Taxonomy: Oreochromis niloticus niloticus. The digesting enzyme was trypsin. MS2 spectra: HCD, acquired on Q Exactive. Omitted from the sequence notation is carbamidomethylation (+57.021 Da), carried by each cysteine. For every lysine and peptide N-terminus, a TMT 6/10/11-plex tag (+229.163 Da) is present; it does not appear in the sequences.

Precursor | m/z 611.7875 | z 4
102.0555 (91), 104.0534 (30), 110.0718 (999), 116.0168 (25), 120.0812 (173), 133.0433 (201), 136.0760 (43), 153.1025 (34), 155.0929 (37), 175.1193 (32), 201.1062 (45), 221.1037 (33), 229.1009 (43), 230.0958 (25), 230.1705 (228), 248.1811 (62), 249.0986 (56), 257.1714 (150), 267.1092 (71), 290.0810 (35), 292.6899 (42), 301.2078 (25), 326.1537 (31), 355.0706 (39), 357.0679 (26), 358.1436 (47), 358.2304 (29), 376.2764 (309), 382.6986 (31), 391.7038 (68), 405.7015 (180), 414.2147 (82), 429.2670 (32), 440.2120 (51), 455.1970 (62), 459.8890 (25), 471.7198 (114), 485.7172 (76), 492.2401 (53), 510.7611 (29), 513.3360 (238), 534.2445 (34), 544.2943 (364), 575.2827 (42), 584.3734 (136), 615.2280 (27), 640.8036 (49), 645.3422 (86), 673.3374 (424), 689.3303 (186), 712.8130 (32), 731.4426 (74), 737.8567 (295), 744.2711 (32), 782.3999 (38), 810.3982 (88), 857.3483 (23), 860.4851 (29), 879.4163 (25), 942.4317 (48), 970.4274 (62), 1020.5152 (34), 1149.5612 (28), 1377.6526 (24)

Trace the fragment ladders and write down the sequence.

The precursor ion at m/z 611.7875 carries charge 4+, so its neutral mass is 2443.121 Da.

y series, C-terminal residue first, counted from water plus a proton (19.018):
y1 376.2764: +357.2586 = K(+229.16)
y2 513.3360: +137.0596 = H
y3 584.3734: +71.0374 = A
y4 731.4426: +147.0692 = F
y5 860.4851: +129.0425 = E
y6 1020.5152: +160.0301 = C(+57.02)
y7 1149.5612: +129.0460 = E
y9 1377.6526: +228.0914 = a mass that would fit D + L/I, or E + V, or M + P, or N + N
Step from the last y ion to MH+: 1066.48 = an unresolved gap

From the N-terminus, the b series, with one proton (1.007) as its origin:
b1 301.2078: +300.2005 = A with the terminal +229.16
b2 358.2304: +57.0226 = G
b3 429.2670: +71.0366 = A
b4 544.2943: +115.0273 = D
b5 673.3374: +129.0431 = E
b6 810.3982: +137.0608 = H
b7 970.4274: +160.0292 = C(+57.02)

Across the two ladders, b 970.4274 to the complement of y 1377.6526: 97.06 = P

Together the steps give AGADEHCP[gap 228.0914]ECEFAHK, with each open stretch written as its mass.

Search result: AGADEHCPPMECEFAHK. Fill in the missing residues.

228.0914: PM, 228.093 by calculation
Total: 2443.112 Da calculated, 2443.121 Da from the precursor.

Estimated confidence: confident
Fragment assignments: 110.0718: immonium H, 673.3374: b5, 544.2943: b4, 376.2764: y1, 737.8567: y10^2, 513.3360: y2, 230.1705: tag ion, 133.0433: immonium C(cam), 689.3303: y9^2, 405.7015: b6^2, 120.0812: immonium F, 257.1714: y2^2, 584.3734: y3, 102.0555: immonium E, 810.3982: b6, 645.3422: a5, 485.7172: b7^2, 731.4426: y4, 267.1092: internal EH, 455.1970: internal PPME, 970.4274: b7, 249.0986: internal EH-H2O, 492.2401: y10^3, 640.8036: y8^2, 942.4317: a7, 358.1436: internal PME, 201.1062: internal PM-CO, 229.1009: internal PM, 292.6899: y3^2, 575.2827: y7^2, 782.3999: a6, 290.0810: internal EC, 534.2445: b8^2, 1020.5152: y6, 429.2670: b3, 712.8130: b11^2, 744.2711: internal PPMECE, 326.1537: internal PPM, 104.0534: immonium M, 358.2304: b2, 860.4851: y5, 510.7611: y6^2, 1149.5612: y7, 615.2280: internal PPMEC, 301.2078: b1, 459.8890: y9^3, 1377.6526: y9, 857.3483: b13^2